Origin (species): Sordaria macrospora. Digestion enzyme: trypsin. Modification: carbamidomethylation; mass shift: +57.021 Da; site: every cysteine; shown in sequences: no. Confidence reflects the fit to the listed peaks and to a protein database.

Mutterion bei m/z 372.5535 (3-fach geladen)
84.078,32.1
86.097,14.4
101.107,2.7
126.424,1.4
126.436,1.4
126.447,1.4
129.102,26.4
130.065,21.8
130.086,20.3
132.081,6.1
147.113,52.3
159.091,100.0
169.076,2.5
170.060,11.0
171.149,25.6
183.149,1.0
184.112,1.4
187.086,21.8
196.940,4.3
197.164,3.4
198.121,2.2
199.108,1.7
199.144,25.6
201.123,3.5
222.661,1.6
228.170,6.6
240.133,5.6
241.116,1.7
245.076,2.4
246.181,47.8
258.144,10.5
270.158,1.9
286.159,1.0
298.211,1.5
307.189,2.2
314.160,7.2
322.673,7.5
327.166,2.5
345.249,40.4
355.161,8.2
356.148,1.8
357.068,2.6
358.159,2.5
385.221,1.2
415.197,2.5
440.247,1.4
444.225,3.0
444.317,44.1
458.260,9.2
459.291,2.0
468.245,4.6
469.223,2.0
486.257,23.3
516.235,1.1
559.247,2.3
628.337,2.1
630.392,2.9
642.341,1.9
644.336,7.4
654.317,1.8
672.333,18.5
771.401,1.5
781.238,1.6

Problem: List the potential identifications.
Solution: KEDLWVVVK
Confidence in the match: confident
Not ruled out: none

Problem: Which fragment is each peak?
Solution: imm W = 159.09; y1+ = 147.11; y2+ = 246.18; y4+ = 444.32; y3+ = 345.25; y1-H2O+ = 129.10; internal VV = 199.14; internal VV-CO = 171.15; b4+ = 486.26; b3++ = 187.09; y1-NH3+ = 130.09; b5+ = 672.33; imm L/I = 86.10; b2+ = 258.14; a4+ = 458.26; b3-H2O+ = 355.16; a5+ = 644.34; y2-H2O+ = 228.17; b2-H2O+ = 240.13; b4-H2O+ = 468.25; y5+ = 630.39; a1+ = 101.11; internal EDL = 358.16; internal DLW = 415.20; internal ED = 245.08; y5-NH3++ = 307.19; b4-NH3+ = 469.22; b3-NH3+ = 356.15; b5-H2O+ = 654.32; b2-NH3+ = 241.12; y4++ = 222.66; b6+ = 771.40; internal VVV = 298.21; internal WVV = 385.22